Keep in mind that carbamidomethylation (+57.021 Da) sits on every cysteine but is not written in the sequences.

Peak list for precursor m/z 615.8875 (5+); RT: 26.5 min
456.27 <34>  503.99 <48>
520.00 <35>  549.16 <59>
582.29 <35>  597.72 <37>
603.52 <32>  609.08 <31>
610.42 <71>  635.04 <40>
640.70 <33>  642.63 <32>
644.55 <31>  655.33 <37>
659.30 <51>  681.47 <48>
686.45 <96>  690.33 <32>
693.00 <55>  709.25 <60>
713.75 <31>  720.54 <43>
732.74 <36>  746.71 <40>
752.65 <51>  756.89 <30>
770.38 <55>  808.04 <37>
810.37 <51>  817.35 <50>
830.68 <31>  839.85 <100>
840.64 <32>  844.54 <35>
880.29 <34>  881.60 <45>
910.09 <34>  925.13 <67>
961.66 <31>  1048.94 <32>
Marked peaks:
y5+ 642.63
y15++ 817.35
y17++ 910.09
b4+ 456.27
b6+ 610.42
b7+ 681.47
b8+ 810.37
b17++ 830.68
b9+ or y16++ 881.60
Putative peptide: RVAEPGAEATSSTGEESGSEHPPAVPM(+15.99)HNK
Assignment confidence: probable
Runners-up: none
Modifications: oxidation on M27
Chemical formula: C126H199N39O49S
Share of listed intensity explained: 23%
Bonds covered: 8 of 29
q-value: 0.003
Protein's organism: Homo sapiens
Cleavage: one end was not made by the enzyme

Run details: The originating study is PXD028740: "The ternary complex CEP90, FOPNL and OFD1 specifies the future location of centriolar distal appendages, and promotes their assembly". Species sampled: Homo sapiens. The sample: strain: HEK293 Flp-In T-REx; material: centrosome-nucleus complexes; extract: streptavidin pull-down (BioID). The enzyme used for digestion was trypsin. Instrument used: Orbitrap Fusion. Fragmentation used: CID. Low-resolution MS/MS; allow 0.5 m/z on fragment masses.